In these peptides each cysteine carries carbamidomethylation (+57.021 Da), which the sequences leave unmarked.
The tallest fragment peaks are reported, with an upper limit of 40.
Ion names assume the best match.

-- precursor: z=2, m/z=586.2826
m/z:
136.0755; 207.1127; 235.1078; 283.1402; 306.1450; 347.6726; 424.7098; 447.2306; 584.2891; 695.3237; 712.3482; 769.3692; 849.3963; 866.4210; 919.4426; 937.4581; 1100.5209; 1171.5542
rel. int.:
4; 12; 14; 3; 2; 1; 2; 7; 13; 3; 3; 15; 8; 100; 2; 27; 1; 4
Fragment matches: 447.23 y4 | 584.29 y5 +H | 712.35 y6 +Q | 769.37 y7 +G | 866.42 y8 +P | 937.46 y9 +A | 1100.52 y10 +Y | 235.11 b2 +AY | 306.15 b3 +A | 695.32 y6-NH3 | 347.67 y6-H2O++ | 849.40 y8-NH3 | 424.71 y8-H2O++ | 919.44 y9-H2O | 207.11 a2 | 1171.55 parent | 283.14 internal-PGQ | 136.08 Imm-Y
Putative IDs:
1) AYAPGQHGQSR (99%)
Modifications: none | Calculated mass: 1170.5530 Da | Precursor mass error: -2.0 ppm | Bonds covered: 7 of 10 | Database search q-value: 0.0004 | Precursor neutral mass: 1170.551 Da

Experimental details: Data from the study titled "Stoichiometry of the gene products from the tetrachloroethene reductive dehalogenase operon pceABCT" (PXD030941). Proteolysis: trypsin. Instrument of acquisition: Orbitrap Exploris 480.